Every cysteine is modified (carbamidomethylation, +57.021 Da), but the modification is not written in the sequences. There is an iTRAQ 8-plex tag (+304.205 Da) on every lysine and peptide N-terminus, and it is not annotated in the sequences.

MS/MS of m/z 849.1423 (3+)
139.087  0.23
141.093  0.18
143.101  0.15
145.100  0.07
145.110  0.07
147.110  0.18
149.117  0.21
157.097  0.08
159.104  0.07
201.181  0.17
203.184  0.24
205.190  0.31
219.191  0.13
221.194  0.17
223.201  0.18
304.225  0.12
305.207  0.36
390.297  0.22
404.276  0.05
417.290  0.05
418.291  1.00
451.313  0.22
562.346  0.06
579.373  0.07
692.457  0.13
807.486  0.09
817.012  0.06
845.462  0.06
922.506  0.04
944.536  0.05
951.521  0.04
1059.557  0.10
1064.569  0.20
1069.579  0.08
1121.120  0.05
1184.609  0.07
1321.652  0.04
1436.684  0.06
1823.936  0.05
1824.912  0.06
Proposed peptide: IPEGEKVDFDDIQK
P(correct): 99%
PTMs: only the fixed ones
Theoretical neutral mass: 2544.4203 Da
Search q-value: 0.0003
From protein: Troponin T, fast skeletal muscle (TNNT3, Q75NG9)
Position in protein: 61-74
Taxon: Sus scrofa
Measured neutral mass: 2544.405 Da
Fragment assignments: 390.297 -> a1 | 418.291 -> b1 | 451.313 -> y1 | 562.346 -> y2-NH3 | 579.373 -> y2 | 692.457 -> y3 | 807.486 -> y4 | 845.462 -> PEGEK internal | 922.506 -> y5 | 944.536 -> PEGEKV internal | 951.521 -> y11++ | 1064.569 -> y13++ | 1069.579 -> y6 | 1184.609 -> y7

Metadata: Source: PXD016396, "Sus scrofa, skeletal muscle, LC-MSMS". The biological source of the sample is Sus scrofa domesticus. Recorded for this sample: run type: fraction series; strain: Duroc x Landrace x Large White crossbred; material: longissimus dorsi skeletal muscle; multiplexed diets: control (1.31% lysine), lysine deficiency (0.83% lysine), lysine rescue, pooled reference; fraction: 8. The proteins had been digested by trypsin. Acquired on Orbitrap Fusion with HCD.